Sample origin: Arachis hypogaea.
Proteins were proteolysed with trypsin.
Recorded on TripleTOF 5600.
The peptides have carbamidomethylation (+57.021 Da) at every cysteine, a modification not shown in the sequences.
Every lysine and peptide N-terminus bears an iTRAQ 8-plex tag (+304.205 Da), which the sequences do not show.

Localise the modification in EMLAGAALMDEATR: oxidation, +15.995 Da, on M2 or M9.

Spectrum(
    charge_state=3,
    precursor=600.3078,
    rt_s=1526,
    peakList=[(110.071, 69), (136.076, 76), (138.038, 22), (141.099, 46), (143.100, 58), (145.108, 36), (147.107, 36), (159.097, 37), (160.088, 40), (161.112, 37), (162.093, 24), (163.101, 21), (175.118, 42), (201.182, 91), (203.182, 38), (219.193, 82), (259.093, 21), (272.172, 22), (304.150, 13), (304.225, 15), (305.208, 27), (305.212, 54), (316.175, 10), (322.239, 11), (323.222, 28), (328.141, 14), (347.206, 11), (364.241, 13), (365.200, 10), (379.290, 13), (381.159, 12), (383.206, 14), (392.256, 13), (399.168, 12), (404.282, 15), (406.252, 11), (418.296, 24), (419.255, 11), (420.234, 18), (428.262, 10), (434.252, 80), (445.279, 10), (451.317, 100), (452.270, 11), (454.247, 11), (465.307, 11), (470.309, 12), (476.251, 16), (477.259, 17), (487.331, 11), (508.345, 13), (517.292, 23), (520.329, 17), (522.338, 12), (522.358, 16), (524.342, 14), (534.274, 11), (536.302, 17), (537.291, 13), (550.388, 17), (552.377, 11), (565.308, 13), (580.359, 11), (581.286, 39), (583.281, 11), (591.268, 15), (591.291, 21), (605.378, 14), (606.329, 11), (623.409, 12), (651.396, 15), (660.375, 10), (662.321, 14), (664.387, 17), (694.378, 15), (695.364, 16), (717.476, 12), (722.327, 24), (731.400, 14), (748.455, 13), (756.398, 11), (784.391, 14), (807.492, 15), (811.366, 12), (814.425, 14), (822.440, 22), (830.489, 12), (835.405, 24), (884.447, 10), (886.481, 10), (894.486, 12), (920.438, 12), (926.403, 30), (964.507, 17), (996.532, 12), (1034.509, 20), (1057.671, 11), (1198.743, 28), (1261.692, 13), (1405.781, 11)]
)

EM[Oxidation]LAGAALMDEATR, modified at M2. Checked against b2 at 581.286, y6 at 722.327 and y7 at 835.405: M2 fits, no fit for M9.

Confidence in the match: 99%
Ions assigned:
434.25: b1
305.21: tag ion
175.12: y1
581.29: b2
722.33: y6
835.41: y7
517.29: b2-CH4SO
822.44: b5
1034.51: y10
964.51: b7
476.25: y4
694.38: b3
591.27: y5
406.25: a1
347.21: y3